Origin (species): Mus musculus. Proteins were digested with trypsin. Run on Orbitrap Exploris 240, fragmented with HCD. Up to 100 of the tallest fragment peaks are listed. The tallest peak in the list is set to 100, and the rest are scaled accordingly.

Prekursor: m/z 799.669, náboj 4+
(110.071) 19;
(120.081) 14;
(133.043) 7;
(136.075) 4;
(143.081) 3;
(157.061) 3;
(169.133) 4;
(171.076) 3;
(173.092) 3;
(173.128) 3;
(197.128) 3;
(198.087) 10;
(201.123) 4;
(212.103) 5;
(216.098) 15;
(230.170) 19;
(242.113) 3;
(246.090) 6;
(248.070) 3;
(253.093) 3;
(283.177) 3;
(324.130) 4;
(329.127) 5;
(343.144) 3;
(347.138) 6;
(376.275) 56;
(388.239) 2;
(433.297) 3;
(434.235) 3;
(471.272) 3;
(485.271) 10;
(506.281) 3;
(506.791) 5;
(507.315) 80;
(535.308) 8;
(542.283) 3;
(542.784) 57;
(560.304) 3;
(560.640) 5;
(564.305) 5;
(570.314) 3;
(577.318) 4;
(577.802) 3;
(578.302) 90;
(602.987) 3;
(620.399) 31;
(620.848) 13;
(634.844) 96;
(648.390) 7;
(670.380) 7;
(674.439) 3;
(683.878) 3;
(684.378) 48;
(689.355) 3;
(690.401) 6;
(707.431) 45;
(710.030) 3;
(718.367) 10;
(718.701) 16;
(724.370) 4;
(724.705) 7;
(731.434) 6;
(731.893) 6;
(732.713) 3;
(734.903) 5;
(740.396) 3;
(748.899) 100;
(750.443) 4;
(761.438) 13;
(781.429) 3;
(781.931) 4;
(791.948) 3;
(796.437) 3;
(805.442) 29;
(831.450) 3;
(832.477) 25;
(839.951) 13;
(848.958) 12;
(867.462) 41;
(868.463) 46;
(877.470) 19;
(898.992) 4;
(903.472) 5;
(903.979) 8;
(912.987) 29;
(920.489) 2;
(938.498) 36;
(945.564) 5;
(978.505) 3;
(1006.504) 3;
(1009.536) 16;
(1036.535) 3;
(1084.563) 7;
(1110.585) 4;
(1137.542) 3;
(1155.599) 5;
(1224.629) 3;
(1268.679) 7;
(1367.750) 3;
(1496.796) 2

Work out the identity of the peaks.
376.275 -> y(1) +K[+229.1629] | 507.315 -> y(2) +M | 620.399 -> y(3) +L | 707.431 -> y(4) +S | 867.462 -> y(5) +C[+57.0215] | 434.235 -> y(5)^2+ | 938.498 -> y(6) +A | 1009.536 -> y(7) +A | 1110.585 -> y(8) +T | 1224.629 -> y(9) +N | 506.281 -> b(2) +[+229.1629]-FE | 577.318 -> b(3) +A | 690.401 -> b(4) +L | 761.438 -> b(5) +A | 832.477 -> b(6) +A | 485.271 -> b(7)^2+ +H | 1084.563 -> b(8) +D | 542.784 -> b(8)^2+ | 1155.599 -> b(9) +A | 578.302 -> b(9)^2+ | 1268.679 -> b(10) +L | 634.844 -> b(10)^2+ | 1367.750 -> b(11) +V | 684.378 -> b(11)^2+ | 1496.796 -> b(12) +E | 748.899 -> b(12)^2+ | 805.442 -> b(13)^2+ +L | 848.958 -> b(14)^2+ +S | 877.470 -> b(15)^2+ +G | 912.987 -> b(16)^2+ +A | 920.489 -> y(6)-H2O | 796.437 -> b(13)-H2O^2+ | 839.951 -> b(14)-H2O^2+ | 868.463 -> b(15)-H2O^2+ | 903.979 -> b(16)-H2O^2+ | 143.081 -> internal AA | 173.092 -> internal TA | 173.128 -> internal LS-CO | 198.087 -> internal NT-H2O | 201.123 -> internal LS | 216.098 -> internal NT | 248.070 -> internal C[+57.0215]S | 253.093 -> internal HD | 324.130 -> internal AHD | 110.071 -> imm H | 120.081 -> imm F | 133.043 -> imm C(cam) | 230.170 -> cleaved tag

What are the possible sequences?
[+229.1629]-FEALAAHDALVELSGAM[+15.9949]NTAAC[+57.0215]SLMK[+229.1629]
P(correct): 0.90
Other contenders: -

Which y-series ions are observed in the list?
y1, y2, y3, y4, y5, y6, y7, y8 and y9.

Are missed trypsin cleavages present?
Zero.

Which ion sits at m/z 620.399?
The peak at m/z 620.399 comes from y(3), that is, the last 3 residues (LMK), charge 1+.

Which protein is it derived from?
Fumarate hydratase, mitochondrial (Fh, P97807), residues 309 to 334.